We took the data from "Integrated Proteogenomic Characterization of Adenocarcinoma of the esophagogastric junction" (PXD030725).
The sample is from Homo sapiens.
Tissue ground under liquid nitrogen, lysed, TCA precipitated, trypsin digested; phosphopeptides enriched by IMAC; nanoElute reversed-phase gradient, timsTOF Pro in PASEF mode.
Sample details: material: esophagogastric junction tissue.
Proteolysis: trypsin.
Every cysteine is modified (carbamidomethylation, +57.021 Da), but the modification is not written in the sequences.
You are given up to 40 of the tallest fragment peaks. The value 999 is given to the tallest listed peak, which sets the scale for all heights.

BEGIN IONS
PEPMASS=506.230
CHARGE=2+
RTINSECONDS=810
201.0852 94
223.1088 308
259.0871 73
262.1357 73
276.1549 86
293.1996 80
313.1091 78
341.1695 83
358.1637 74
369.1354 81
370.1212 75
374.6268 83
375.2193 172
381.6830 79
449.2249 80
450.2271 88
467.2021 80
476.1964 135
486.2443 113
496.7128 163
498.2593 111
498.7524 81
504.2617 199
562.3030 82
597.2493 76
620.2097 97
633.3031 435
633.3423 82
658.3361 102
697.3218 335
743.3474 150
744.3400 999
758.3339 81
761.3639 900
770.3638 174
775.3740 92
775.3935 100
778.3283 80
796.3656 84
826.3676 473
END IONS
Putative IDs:
1. SYQEELDK	99%
Mods: none
Calculated monoisotopic mass: 1010.4557 Da
Intensity explained: 50%
Bond coverage: 5 of 7
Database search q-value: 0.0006
Source protein: FK506-binding protein 15 (FKBP15, Q5T1M5)
Residues: 767-774
Precursor neutral mass: 1010.445 Da
Order taken from the database: S1-Y2, D7-K8
Peak identities:
m/z 262.1357: y2
m/z 375.2193: y3
m/z 504.2617: y4
m/z 633.3031: y5
m/z 761.3639: y6
m/z 486.2443: y4-H2O
m/z 743.3474: y6-H2O
m/z 744.3400: y6-NH3
m/z 620.2097: b5-NH3
m/z 223.1088: a2